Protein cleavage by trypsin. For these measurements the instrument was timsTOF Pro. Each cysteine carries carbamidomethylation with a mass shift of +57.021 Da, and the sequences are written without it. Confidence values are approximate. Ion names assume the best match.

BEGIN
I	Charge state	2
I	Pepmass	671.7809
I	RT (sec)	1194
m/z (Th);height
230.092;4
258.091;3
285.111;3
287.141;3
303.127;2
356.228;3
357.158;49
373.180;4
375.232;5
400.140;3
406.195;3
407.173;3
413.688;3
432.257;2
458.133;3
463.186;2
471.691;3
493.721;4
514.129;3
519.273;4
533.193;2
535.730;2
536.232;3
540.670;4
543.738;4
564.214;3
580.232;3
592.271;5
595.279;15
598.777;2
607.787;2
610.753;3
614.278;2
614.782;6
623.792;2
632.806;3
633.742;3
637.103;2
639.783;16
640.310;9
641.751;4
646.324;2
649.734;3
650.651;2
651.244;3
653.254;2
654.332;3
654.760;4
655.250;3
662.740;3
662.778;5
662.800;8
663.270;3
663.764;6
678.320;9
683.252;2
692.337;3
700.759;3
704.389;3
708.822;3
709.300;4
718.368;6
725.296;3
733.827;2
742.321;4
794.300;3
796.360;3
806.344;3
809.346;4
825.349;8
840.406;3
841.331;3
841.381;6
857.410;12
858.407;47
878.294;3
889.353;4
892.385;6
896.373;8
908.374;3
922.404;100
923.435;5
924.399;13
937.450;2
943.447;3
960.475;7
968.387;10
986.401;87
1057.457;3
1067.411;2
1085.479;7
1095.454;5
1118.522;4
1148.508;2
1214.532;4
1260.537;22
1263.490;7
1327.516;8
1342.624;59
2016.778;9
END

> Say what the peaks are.
595.279: y4, 742.321: y5, 889.353: y6, 986.401: y7, 1085.479: y8, 258.091: b2, 357.158: b3, 678.320: y5-CH4SO, 725.296: y5-NH3, 825.349: y6-CH4SO, 922.404: y7-CH4SO, 968.387: y7-H2O, 1118.522: y9-CH4SO, 230.092: a2, 639.783: precursor-CH4SO++, 662.778: precursor-H2O++, 663.270: precursor-NH3++, 683.252: int(PM(+15.99)M(+15.99)YQ)

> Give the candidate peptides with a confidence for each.
1. CPVPM(+15.99)M(+15.99)YQER (99%)

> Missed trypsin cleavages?
Missed cleavages: none.

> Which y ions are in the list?
y4, y5, y6, y7 and y8.